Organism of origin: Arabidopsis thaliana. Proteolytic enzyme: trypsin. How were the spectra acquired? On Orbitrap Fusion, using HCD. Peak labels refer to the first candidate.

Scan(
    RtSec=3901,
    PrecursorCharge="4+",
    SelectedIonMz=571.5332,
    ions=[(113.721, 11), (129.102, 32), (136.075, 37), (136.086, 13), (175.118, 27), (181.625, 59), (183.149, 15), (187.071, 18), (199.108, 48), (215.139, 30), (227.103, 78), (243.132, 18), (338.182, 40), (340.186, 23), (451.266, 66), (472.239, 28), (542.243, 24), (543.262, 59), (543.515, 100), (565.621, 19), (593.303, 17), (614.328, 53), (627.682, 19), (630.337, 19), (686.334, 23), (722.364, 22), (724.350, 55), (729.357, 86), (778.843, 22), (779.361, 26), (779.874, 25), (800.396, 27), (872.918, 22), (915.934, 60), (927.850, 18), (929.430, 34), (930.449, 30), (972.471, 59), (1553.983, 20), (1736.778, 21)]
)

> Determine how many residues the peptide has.
Number of residues: 19.

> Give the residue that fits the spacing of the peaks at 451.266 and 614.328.
The spacing comes out at 163.062. That corresponds to tyrosine (Y), residue mass 163.063.

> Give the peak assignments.
136.075 is imm. Y | 175.118 is y1 | 183.149 is a2 | 338.182 is y2 | 340.186 is b3 | 451.266 is y3 | 542.243 is internal PELSD | 543.262 is y18++++ | 543.515 is y18++++ M+1 | 593.303 is y9++ | 614.328 is y4 | 729.357 is y5 | 800.396 is y6 | 915.934 is y15++ | 929.430 is y7 | 972.471 is y16++

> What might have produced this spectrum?
LPELSDADKEKQEADYIYR
Assignment confidence: 99%